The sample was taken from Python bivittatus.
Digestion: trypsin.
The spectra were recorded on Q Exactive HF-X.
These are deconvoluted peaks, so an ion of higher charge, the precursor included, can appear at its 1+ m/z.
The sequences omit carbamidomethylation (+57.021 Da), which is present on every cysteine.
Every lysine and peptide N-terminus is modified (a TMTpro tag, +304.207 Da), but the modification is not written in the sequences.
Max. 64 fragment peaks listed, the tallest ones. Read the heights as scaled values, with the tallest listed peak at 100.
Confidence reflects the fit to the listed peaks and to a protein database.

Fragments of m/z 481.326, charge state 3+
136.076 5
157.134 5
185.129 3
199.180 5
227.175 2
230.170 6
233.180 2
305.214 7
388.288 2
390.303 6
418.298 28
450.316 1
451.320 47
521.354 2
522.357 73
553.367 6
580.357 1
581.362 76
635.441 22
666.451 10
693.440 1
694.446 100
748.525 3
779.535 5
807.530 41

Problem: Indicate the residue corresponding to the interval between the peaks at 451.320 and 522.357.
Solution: A residue mass of 71.037, that of alanine (A), matches the observed gap of 71.037.

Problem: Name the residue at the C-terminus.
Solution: Residue: lysine (K).

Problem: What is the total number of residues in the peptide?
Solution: Number of residues: 7.

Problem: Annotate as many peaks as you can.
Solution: [(136.076, "immonium Y"), (157.134, "LA-CO internal"), (185.129, "LA internal"), (199.180, "LL-CO internal"), (227.175, "LL internal"), (305.214, "intact tag"), (390.303, "a1"), (418.298, "b1"), (451.320, "y1"), (522.357, "y2"), (553.367, "a2"), (581.362, "b2"), (635.441, "y3"), (666.451, "a3"), (694.446, "b3"), (748.525, "y4"), (779.535, "a4"), (807.530, "b4")]

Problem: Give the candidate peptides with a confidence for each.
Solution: LYLLLAK
Confidence: high, 99%

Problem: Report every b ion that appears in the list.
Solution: b1, b2, b3 and b4.